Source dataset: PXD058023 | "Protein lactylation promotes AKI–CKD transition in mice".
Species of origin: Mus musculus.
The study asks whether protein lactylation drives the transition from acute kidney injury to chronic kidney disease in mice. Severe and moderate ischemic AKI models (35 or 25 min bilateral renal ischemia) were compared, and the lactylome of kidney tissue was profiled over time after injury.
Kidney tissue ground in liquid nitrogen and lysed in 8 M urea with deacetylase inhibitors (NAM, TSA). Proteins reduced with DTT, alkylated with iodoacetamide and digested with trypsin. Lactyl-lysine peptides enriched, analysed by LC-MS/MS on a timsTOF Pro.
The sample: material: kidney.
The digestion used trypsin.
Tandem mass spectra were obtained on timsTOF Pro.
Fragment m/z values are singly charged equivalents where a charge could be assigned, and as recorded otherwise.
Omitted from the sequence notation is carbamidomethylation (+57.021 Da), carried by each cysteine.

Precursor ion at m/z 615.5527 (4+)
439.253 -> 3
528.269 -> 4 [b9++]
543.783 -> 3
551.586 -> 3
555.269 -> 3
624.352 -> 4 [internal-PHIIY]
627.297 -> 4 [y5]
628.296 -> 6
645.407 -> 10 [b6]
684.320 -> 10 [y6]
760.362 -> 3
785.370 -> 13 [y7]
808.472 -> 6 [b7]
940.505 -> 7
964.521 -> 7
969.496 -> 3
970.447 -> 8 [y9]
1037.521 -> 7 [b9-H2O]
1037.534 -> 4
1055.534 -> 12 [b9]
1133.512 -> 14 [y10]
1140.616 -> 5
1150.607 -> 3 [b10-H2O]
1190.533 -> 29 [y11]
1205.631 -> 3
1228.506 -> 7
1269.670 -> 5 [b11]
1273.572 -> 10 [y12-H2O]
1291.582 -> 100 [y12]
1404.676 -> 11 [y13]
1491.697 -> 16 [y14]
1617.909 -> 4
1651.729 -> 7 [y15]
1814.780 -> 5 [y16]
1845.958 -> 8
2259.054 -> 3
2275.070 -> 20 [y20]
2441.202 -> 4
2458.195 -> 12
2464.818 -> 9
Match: IAPHIIYCSITGYGQTGPMSHR - firm, 99%
Mods: only the fixed ones
Molecular formula: C108H167N31O31S2
Theoretical neutral mass: 2458.1886 Da
Share of listed intensity explained: 75%
Bonds covered: 12 of 21
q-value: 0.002
Taxon: Mus musculus
Stretches of unproven order: I1-A2, P3-I6, G14-Q15, P18-R22